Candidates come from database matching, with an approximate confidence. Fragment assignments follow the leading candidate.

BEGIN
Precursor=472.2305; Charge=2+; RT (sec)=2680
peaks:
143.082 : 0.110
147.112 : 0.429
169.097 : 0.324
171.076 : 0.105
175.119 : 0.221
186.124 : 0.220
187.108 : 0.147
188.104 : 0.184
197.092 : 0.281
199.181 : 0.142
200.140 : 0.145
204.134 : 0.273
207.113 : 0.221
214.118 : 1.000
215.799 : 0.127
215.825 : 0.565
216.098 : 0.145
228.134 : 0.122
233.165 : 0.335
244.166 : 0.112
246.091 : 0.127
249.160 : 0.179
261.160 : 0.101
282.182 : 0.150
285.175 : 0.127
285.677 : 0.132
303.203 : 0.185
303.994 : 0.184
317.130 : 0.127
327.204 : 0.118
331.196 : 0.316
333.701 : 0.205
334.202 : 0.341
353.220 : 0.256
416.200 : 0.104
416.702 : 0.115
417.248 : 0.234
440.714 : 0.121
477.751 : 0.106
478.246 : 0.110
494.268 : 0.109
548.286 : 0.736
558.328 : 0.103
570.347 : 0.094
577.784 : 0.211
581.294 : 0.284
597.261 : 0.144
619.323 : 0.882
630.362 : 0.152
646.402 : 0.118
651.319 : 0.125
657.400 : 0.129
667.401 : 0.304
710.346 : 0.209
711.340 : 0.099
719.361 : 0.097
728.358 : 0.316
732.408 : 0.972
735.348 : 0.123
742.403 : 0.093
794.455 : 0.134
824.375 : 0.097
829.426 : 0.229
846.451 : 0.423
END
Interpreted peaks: y1 (147.112); y6 (728.358); y5 (581.294); y6-H2O (710.346); a2 (188.104); b2 (216.098); b5 (597.261); y4 (494.268); y6-NH3 (711.340)
Putative peptide: NTFSFAEK
Chance of being right: 90%
Mods: none | Molecular formula: C43H62N10O14 | Monoisotopic mass: 942.4447 Da | Explained intensity: 13% | Cleavages seen: 5 of 7 | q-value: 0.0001 | Protein: A-kinase anchoring protein 9 (AKAP9, A0A3Q1MK49) | Residues: 1001-1008 | Protein's organism: Bos taurus | Precursor neutral mass: 942.446 Da | Residues whose order the peaks leave open: N1-T2, A6-E7

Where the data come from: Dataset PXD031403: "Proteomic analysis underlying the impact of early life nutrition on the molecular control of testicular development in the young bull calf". The sample analysed here came from Bos taurus. Sample details: material: testes parenchyma. Proteolytic enzyme: trypsin. Instrument = Q Exactive; fragmentation = HCD.